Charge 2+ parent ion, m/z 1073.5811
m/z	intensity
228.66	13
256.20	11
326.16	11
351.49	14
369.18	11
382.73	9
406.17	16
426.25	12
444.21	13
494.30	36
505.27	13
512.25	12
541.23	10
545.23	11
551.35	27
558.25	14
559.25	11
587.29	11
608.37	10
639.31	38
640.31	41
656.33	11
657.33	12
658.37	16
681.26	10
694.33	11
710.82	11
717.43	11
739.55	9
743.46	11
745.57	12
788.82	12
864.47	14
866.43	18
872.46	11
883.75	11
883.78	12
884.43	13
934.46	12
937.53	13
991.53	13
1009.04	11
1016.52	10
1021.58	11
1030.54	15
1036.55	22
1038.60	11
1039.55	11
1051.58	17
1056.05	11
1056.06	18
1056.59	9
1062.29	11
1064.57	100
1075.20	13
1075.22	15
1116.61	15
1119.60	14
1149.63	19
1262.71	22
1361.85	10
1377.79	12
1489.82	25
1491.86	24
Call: [Carbamidomethyl]-ESIGNVQVLLEYHIAYLK (40%) or another sequence or form (60%)
Observed mass: 2145.148 Da
Fragment assignments: prec-18(2+) = 1064.57, b6-18 = 639.31, y4 = 494.30, y12 = 1489.82, y10 = 1262.71, y8 = 1036.55, y9 = 1149.63, b8-18 = 866.43, b5 = 558.25, b4 = 444.21, b17-18(2+) = 991.53, b8 = 884.43, b6 = 657.33, b3-18 = 369.18, b5-17 = 541.23

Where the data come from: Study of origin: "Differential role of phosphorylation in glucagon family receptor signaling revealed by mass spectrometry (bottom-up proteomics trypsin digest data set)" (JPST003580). This one is from Homo sapiens. Conditions of this sample: strain: FreeStyle 293-F; material: cells; treatment: biotinylated GCGR antagonist; dose: 1 µM; time: 10 min. The protease here was trypsin.